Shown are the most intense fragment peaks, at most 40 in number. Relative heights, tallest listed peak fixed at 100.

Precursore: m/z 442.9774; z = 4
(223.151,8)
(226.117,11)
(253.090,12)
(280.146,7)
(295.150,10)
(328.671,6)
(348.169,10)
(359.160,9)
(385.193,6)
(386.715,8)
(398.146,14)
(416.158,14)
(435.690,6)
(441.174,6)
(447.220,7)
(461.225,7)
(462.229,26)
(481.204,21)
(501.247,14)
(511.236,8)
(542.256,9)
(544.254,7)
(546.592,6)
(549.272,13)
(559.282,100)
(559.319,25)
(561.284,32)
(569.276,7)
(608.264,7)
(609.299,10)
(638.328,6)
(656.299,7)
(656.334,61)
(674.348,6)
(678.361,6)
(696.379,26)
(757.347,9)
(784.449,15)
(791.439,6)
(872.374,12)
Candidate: ILYDHLDDKPPASER
ID confidence: uncertain
Precursor neutral mass: 1767.880 Da
Ion assignments: 462.229: y4, 559.282: y5 +P, 280.146: y5^2, 656.334: y6 +P, 328.671: y6^2, 542.256: y5-17, 638.328: y6-18, 416.158: internal YDH, 481.204: internal DHLD

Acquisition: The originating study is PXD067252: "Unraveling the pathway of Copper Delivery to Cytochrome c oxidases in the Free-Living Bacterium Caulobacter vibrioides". Sample from Caulobacter vibrioides NA1000. Conditions of this sample: strain: NA1000; material: whole cells. Proteins were cut into peptides with trypsin. Measured on timsTOF Pro.